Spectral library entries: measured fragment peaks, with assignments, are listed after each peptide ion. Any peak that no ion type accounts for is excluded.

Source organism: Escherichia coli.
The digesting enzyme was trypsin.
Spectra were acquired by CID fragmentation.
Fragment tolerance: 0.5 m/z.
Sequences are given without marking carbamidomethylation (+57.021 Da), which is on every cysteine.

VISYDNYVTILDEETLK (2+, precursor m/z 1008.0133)
619.34 Th, 7 y5;
675.25 Th, 6 b6-NH3;
734.31 Th, 39 y6;
735.31 Th, 6 y6 iso1;
837.45 Th, 6 b7-H2O;
838.34 Th, 12 b7-NH3;
847.44 Th, 81 y7;
848.42 Th, 18 y7 iso1;
855.36 Th, 12 b7;
856.51 Th, 6 b7 iso1;
902.03 Th, 21 y15 2+;
936.41 Th, 21 b8-H2O;
960.48 Th, 23 y8;
999.19 Th, 6 precursor-H2O 2+;
1037.47 Th, 5 b9-H2O;
1038.47 Th, 5 b9-NH3;
1061.59 Th, 100 y9;
1062.57 Th, 25 y9 iso1;
1150.60 Th, 21 b10-H2O;
1151.52 Th, 9 b10-H2O iso1;
1160.66 Th, 62 y10;
1161.75 Th, 18 y10 iso1;
1168.60 Th, 12 b10;
1169.53 Th, 5 b10 iso1;
1263.61 Th, 7 b11-H2O;
1264.58 Th, 8 b11-NH3;
1281.54 Th, 7 b11;
1323.78 Th, 18 y11;
1324.70 Th, 8 y11 iso1;
1396.69 Th, 6 b12;
1437.80 Th, 14 y12;
1438.79 Th, 5 y12 iso1;
1552.82 Th, 17 y13
Match confidence: confident, 99%

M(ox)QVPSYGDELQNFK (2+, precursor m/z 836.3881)
276.08 Th, 5 b2;
294.22 Th, 3 y2;
375.18 Th, 27 b3;
376.20 Th, 3 b3 iso1;
698.81 Th, 5 y12 2+;
722.30 Th, 4 b6;
723.38 Th, 2 b6 iso1;
778.43 Th, 4 y6;
950.45 Th, 13 y8;
951.35 Th, 2 y8 iso1;
1113.63 Th, 3 y9;
1114.57 Th, 2 y9 iso1;
1264.54 Th, 2 b11;
1297.62 Th, 100 y11;
1298.64 Th, 39 y11 iso1;
1396.68 Th, 8 y12;
1397.82 Th, 3 y12 iso1
Match confidence: confident, 99%

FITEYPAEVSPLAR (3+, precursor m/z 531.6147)
228.79 Th, 24 y4 2+;
233.11 Th, 7 a2;
261.15 Th, 12 b2;
272.20 Th, 17 y5 2+;
321.76 Th, 16 y6 2+;
376.35 Th, 9 b6 2+;
386.34 Th, 9 y7 2+;
411.92 Th, 14 b7 2+;
456.25 Th, 89 y4;
457.27 Th, 22 y4 iso1;
467.19 Th, 8 b8-H2O 2+;
470.23 Th, 16 y9 2+;
476.36 Th, 39 b8 2+;
491.20 Th, 7 b4;
543.27 Th, 73 y5;
544.26 Th, 18 y5 iso1;
551.92 Th, 10 y10 2+;
560.39 Th, 28 b10-H2O 2+;
569.43 Th, 100 b10 2+;
642.38 Th, 31 y6;
643.32 Th, 6 y6 iso1;
654.26 Th, 22 b5;
666.77 Th, 28 y12 2+;
771.40 Th, 10 y7;
822.38 Th, 13 b7;
823.39 Th, 6 b7 iso1;
951.46 Th, 49 b8;
952.43 Th, 24 b8 iso1;
1050.56 Th, 13 b9;
1051.54 Th, 8 b9 iso1
Match confidence: confident, 99%